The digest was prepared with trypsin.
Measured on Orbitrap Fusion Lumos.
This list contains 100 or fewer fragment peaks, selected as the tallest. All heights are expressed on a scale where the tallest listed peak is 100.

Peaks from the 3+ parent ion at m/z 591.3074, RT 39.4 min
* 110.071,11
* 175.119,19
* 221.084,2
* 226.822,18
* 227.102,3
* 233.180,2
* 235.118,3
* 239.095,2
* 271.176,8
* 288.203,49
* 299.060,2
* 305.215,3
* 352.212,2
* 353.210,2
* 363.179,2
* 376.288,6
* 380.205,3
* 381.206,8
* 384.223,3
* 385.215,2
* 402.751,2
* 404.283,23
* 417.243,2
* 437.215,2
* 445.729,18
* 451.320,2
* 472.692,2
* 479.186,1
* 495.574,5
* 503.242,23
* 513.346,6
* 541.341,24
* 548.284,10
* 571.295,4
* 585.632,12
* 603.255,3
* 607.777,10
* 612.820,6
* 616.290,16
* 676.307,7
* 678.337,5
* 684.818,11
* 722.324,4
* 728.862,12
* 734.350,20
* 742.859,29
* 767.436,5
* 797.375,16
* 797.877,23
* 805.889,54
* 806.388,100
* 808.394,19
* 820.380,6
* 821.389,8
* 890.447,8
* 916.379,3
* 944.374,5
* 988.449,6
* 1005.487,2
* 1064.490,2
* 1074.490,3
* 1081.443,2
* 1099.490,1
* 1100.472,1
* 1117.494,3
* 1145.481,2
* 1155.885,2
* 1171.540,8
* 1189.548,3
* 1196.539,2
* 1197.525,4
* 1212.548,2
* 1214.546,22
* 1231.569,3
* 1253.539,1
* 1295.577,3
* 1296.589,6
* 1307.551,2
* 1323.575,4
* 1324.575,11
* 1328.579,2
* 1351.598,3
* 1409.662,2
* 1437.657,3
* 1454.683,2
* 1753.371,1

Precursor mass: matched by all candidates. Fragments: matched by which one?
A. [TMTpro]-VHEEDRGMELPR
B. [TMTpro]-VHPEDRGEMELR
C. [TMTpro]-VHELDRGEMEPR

The answer is B. The b and y ions that match come to 7 for A, 19 for B and 7 for C.

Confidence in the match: very high, 99%
Explained peaks:
110.071	immonium H
175.119	y1
227.102	int(PE)
235.118	int(HP)
271.176	b2++
288.203	y2
305.215	intact tag
376.288	a1
384.223	b4++
404.283	b1
417.243	y3
437.215	y7-NH3++
445.729	y7++
479.186	int(HPED)
503.242	y8++
513.346	a2
541.341	b2
548.284	y4
585.632	precursor-NH3+++
607.777	y10-NH3++
612.820	b8++
616.290	y10++
676.307	y11-NH3++
678.337	b9++
684.818	y11++
734.350	y6
742.859	b10++
767.436	b4
890.447	y7
988.449	y8-NH3
1117.494	y9-NH3
1214.546	y10-NH3
1231.569	y10
1351.598	y11-NH3